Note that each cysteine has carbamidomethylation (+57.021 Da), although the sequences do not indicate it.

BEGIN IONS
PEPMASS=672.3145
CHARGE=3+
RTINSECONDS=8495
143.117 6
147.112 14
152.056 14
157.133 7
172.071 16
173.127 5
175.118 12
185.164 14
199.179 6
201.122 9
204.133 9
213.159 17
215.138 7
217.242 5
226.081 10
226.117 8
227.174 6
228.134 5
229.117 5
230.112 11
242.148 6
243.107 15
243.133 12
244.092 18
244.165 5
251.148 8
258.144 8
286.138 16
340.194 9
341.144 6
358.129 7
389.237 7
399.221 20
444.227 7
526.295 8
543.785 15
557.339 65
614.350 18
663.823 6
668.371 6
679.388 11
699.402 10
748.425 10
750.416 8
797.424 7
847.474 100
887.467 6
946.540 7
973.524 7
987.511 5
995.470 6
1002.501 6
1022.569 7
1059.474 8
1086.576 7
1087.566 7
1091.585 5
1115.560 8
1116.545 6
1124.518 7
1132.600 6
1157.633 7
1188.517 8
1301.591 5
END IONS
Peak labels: 147.112 = y1; 389.237 = y3; 526.295 = y4; 668.371 = y6; 1059.474 = y9; 1188.517 = y10; 1301.591 = y11; 172.071 = b2; 243.107 = b3; 258.144 = y2-H2O; 995.470 = y9-CH4SO; 1124.518 = y10-CH4SO; 226.081 = b3-NH3
Sequence: NGALETQLEDM(+15.99)EAAHLEK (confidence 0.90)
Modified residues: oxidation on M11
Elemental formula: C83H135N23O33S
Calculated monoisotopic mass: 2013.9313 Da
Intensity explained: 17%
Backbone bonds with an ion: 9 of 17
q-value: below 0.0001
Precursor neutral mass: 2013.922 Da

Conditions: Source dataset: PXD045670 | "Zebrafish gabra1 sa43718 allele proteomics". Species of origin: Danio rerio. Digestion enzyme: trypsin. MS instrument: Q Exactive.